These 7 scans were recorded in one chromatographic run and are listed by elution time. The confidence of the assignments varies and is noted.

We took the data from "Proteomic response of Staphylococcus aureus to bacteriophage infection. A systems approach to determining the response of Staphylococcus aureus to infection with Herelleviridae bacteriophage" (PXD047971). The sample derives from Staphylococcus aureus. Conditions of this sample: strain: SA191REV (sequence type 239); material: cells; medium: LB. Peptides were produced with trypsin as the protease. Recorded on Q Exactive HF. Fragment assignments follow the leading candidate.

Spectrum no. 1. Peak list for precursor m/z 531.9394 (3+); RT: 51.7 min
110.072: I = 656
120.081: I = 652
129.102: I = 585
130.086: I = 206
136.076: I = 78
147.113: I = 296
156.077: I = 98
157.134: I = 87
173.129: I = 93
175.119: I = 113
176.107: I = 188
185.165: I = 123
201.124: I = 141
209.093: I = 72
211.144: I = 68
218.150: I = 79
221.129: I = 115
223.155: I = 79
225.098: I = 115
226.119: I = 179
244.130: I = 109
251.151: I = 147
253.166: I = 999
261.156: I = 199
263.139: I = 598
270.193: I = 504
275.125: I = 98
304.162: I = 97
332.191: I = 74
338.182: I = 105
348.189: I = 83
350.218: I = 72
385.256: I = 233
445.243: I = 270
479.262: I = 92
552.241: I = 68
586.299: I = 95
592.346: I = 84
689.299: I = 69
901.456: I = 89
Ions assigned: 147.113: y1 +K; 261.156: y2 +N; 348.189: y3 +S; 445.243: y4 +P; 350.218: b3 +VLH; 901.456: b8; 129.102: y1-H2O; 130.086: y1-NH3; 244.130: y2-NH3; 185.165: a2; 110.072: imm(H); 120.081: imm(F)
Peptide: VLHHLDADFTPSNK
Confidence in the match: probable
Chemical formula: C71H108N20O22 | Calculated monoisotopic mass: 1592.7947 Da | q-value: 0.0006

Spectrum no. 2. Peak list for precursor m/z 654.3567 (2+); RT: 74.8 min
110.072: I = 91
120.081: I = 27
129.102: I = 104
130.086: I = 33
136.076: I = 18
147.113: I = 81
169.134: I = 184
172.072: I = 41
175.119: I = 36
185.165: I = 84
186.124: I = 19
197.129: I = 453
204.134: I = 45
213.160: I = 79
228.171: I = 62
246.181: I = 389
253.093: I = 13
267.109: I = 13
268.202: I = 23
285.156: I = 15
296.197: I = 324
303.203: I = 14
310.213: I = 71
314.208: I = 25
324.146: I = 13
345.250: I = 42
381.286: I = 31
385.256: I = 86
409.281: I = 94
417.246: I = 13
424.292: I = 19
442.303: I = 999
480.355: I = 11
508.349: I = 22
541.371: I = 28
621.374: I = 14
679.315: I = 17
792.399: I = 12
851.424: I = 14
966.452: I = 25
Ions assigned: 147.113: y1 +K; 204.134: y2 +G; 303.203: y3 +V; 417.246: y4 +N; 172.072: b2 +GN; 285.156: b3 +L; 679.315: b6 +QHE; 792.399: b7 +L; 129.102: y1-H2O; 130.086: y1-NH3; 186.124: y2-H2O; 110.072: imm(H)
Peptide: GNLQHELVNVGK
Confidence in the match: probable
Chemical formula: C56H94N18O18 | Calculated monoisotopic mass: 1306.6993 Da | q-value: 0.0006

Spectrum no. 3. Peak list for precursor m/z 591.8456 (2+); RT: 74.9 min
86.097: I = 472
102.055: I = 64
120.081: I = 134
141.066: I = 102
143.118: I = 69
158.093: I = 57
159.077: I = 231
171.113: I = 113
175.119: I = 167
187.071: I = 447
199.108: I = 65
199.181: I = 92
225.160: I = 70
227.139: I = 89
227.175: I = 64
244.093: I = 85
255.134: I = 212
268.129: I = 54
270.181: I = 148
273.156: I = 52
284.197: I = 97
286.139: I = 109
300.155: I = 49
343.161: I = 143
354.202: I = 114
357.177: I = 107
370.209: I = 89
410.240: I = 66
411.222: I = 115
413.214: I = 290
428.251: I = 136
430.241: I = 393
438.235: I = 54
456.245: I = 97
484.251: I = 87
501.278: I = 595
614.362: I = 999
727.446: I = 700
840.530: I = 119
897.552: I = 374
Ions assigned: 430.241: y4; 501.278: y5 +A; 614.362: y6 +L; 727.446: y7 +I; 840.530: y8 +I; 343.161: b3 +NDL; 456.245: b4 +I; 413.214: y4-NH3; 484.251: y5-NH3; 438.235: b4-H2O; 428.251: a4; 199.181: int LI-CO; 227.175: int LI; 86.097: imm(L/I)
Peptide: NDLIILAARPS
Confidence in the match: confident
Chemical formula: C52H91N15O16 | Calculated monoisotopic mass: 1181.6768 Da | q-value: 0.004

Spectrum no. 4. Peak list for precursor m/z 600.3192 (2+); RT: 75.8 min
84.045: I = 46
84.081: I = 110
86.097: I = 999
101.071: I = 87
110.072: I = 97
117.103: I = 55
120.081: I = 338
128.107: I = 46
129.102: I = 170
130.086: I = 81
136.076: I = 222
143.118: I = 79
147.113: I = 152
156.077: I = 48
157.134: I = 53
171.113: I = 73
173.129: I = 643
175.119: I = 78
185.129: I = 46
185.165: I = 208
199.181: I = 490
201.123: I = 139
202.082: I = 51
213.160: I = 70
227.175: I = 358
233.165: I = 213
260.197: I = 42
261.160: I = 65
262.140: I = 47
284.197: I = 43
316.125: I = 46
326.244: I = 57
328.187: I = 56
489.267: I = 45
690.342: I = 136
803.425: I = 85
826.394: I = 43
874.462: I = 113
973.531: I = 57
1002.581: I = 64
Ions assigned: 147.113: y1 +K; 826.394: y7; 261.160: b2 +IF; 489.267: b4 +LD; 129.102: y1-H2O; 130.086: y1-NH3; 233.165: a2; 84.081: imm(K-NH3); 86.097: imm(L/I); 120.081: imm(F)
Peptide: IFLDTTTNFK
Confidence in the match: likely

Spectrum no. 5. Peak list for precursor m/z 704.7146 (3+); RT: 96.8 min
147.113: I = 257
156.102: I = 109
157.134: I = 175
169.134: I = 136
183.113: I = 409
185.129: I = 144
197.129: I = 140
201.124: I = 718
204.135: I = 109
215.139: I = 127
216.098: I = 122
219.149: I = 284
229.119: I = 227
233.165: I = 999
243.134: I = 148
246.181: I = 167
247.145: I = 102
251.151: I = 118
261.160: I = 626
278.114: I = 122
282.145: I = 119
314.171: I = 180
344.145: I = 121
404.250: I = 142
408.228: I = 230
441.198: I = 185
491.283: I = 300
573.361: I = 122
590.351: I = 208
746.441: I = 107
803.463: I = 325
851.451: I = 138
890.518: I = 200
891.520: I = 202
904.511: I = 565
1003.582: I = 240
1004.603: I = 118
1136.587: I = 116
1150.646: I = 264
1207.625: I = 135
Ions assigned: 147.113: y1 +K; 246.181: y2 +V; 573.361: y5 +VEV; 851.451: y7 +YD; 1136.587: y10 +N[+0.9840]GI; 1207.625: y11 +A; 229.119: b2 +EV; 282.145: b3-H2O; 201.124: a2; 314.171: int ALE; 344.145: int DVE
Peptide: EVALEILHAN[+0.9840]GIYDVEVVK
Confidence in the match: probable
Chemical formula: C96H154N22O31 | Calculated monoisotopic mass: 2111.1150 Da | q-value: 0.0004

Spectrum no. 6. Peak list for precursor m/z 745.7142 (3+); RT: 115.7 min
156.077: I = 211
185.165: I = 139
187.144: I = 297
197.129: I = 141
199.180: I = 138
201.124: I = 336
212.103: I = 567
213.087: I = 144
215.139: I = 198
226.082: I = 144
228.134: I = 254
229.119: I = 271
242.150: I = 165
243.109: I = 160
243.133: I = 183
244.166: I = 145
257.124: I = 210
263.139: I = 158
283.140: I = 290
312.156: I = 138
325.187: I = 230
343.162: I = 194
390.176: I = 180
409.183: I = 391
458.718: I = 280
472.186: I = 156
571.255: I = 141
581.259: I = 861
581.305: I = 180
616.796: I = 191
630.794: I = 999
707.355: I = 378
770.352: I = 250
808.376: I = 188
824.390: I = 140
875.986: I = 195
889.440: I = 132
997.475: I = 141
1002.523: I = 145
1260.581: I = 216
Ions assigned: 156.077: y1 +H; 257.124: y2 +T; 581.305: y5 +PNI; 472.186: b4; 571.255: b5 +V; 770.352: b7 +QA; 997.475: b9 +LN
Peptide: C[+57.0215]PDVVQALNLMSVINPNITH
Confidence in the match: probable
Chemical formula: C96H159N27O30S2 | Calculated monoisotopic mass: 2234.1188 Da | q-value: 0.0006

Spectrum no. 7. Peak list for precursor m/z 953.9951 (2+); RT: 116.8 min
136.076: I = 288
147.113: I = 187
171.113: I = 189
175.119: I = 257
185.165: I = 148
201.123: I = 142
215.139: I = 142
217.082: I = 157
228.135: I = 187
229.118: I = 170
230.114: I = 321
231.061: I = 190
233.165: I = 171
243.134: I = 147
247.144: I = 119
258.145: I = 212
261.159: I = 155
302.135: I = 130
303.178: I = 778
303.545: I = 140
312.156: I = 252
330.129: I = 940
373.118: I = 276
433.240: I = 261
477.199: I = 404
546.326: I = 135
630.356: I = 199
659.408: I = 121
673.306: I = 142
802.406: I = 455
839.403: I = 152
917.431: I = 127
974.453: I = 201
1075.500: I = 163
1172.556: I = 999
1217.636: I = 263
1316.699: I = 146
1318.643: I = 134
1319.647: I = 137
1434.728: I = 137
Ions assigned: 147.113: y1 +K; 433.240: y4 +SAQ; 546.326: y5 +L; 659.408: y6 +L; 1217.636: y12; 1316.699: y13 +V; 231.061: b2 +DD; 330.129: b3 +V; 477.199: b4 +F; 258.145: y2-NH3; 302.135: a3
Peptide: DDVFIVGDSLADLLSAQK via the M+1 peak
Confidence in the match: confident
Chemical formula: C84H136N20O30 | Calculated monoisotopic mass: 1904.9731 Da | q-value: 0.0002